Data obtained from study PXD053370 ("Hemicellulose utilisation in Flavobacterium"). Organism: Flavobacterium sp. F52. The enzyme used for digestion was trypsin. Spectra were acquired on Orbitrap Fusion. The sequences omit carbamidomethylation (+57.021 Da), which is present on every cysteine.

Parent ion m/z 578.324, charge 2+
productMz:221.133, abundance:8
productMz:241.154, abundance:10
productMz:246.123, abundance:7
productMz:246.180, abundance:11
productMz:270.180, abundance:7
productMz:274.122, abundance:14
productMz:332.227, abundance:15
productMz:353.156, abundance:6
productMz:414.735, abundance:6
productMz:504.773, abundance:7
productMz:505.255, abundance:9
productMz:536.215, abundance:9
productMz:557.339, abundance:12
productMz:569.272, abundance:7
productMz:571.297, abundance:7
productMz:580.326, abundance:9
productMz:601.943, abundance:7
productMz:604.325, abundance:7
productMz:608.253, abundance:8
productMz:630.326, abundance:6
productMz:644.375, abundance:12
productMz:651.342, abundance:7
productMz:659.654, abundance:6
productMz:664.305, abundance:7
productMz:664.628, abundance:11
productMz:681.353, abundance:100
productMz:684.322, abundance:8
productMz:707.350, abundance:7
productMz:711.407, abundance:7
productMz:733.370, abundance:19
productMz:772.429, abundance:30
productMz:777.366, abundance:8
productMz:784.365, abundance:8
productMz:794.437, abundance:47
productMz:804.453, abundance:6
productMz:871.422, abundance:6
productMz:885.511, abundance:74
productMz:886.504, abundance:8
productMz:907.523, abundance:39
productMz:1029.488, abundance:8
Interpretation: FTIISFDGKK (0.90)
Molecular formula: C55H86N12O15
Share of listed intensity explained: 35%
Neutral mass: 1154.633 Da
Order not shown by the fragments: F1-T2, S5-D7, G8-K10
Peak labels: 681.353: y6; 794.437: y7; 907.523: y8; 332.227: y3; 221.133: a2